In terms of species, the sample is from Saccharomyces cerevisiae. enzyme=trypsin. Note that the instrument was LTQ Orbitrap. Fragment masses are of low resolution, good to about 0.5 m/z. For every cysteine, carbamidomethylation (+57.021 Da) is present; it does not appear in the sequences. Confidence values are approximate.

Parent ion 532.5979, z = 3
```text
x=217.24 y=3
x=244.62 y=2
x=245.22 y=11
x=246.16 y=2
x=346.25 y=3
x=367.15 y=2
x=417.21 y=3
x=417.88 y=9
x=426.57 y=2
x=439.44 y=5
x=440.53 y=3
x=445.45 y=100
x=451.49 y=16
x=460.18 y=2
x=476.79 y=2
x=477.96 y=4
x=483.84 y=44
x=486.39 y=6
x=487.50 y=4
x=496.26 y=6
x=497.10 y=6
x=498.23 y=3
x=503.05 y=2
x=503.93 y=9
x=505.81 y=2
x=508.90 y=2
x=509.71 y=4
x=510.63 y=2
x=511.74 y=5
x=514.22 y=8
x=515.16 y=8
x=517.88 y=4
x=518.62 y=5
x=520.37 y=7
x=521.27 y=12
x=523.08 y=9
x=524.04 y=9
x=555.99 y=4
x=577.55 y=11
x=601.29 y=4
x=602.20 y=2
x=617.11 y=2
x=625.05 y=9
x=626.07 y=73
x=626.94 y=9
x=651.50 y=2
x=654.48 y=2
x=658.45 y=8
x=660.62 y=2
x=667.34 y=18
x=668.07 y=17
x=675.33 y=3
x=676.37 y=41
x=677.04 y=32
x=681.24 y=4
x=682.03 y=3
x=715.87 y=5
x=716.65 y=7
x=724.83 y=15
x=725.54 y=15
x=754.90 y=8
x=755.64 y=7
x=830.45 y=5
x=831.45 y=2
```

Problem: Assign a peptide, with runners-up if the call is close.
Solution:
1) FPTPVSHNDDLYGK[Label:13C(6)] (confidence 99%)

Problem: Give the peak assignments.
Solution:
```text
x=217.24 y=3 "unknown"
x=244.62 y=2 "unknown"
x=245.22 y=11 "b2"
x=246.16 y=2 "unknown"
x=346.25 y=3 "b3"
x=367.15 y=2 "unknown"
x=417.21 y=3 "unknown"
x=417.88 y=9 "y11+++"
x=426.57 y=2 "unknown"
x=439.44 y=5 "unknown"
x=440.53 y=3 "unknown"
x=445.45 y=100 "unknown"
x=451.49 y=16 "y12+++"
x=460.18 y=2 "unknown"
x=476.79 y=2 "unknown"
x=477.96 y=4 "unknown"
x=483.84 y=44 "y13+++"
x=486.39 y=6 "y4"
x=487.50 y=4 "unknown"
x=496.26 y=6 "unknown"
x=497.10 y=6 "unknown"
x=498.23 y=3 "unknown"
x=503.05 y=2 "unknown"
x=503.93 y=9 "unknown"
x=505.81 y=2 "unknown"
x=508.90 y=2 "unknown"
x=509.71 y=4 "unknown"
x=510.63 y=2 "unknown"
x=511.74 y=5 "unknown"
x=514.22 y=8 "a5"
x=515.16 y=8 "unknown"
x=517.88 y=4 "unknown"
x=518.62 y=5 "unknown"
x=520.37 y=7 "unknown"
x=521.27 y=12 "unknown"
x=523.08 y=9 "unknown"
x=524.04 y=9 "unknown"
x=555.99 y=4 "b10++"
x=577.55 y=11 "y10++"
x=601.29 y=4 "y5"
x=602.20 y=2 "unknown"
x=617.11 y=2 "unknown"
x=625.05 y=9 "unknown"
x=626.07 y=73 "y11++"
x=626.94 y=9 "unknown"
x=651.50 y=2 "unknown"
x=654.48 y=2 "unknown"
x=658.45 y=8 "unknown"
x=660.62 y=2 "unknown"
x=667.34 y=18 "y12-H2O++"
x=668.07 y=17 "unknown"
x=675.33 y=3 "unknown"
x=676.37 y=41 "y12++"
x=677.04 y=32 "unknown"
x=681.24 y=4 "unknown"
x=682.03 y=3 "unknown"
x=715.87 y=5 "unknown"
x=716.65 y=7 "unknown"
x=724.83 y=15 "y13++"
x=725.54 y=15 "unknown"
x=754.90 y=8 "unknown"
x=755.64 y=7 "unknown"
x=830.45 y=5 "y7"
x=831.45 y=2 "y7 13C"
```